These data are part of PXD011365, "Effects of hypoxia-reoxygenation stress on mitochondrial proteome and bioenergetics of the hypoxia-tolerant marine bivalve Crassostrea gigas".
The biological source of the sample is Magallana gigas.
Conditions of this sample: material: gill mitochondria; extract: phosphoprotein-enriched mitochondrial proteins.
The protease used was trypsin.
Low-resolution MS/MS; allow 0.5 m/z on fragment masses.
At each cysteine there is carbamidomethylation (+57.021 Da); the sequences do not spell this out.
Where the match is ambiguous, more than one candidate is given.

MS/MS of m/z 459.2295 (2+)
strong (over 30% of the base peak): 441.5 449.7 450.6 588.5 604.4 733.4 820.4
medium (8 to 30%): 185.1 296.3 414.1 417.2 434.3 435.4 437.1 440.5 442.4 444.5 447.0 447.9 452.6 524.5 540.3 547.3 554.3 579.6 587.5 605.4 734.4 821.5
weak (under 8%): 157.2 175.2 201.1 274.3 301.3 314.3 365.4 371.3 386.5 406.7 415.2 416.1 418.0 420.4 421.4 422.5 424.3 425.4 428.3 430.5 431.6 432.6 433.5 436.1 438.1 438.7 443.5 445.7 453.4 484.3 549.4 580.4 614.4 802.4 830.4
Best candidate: PSEGICVR (prob. 0.99)
Modified residues: only the fixed ones
Elemental formula: C37H64N12O13S
Precursor mass error: +0.9 ppm
Explained intensity: 43%
Bond coverage: 6 of 7
Peak annotations:
prec-H2O++	450.6
y6	733.4
y5	604.4
y7	820.4
y3	434.3
b2	185.1
y6 13C	734.4
b3-H2O	296.3
y7 13C	821.5
y4	547.3
y5 13C	605.4
y3 13C	435.4
y3-NH3	417.2
b4	371.3
b3	314.3
y1	175.2
b5	484.3
y7-H2O	802.4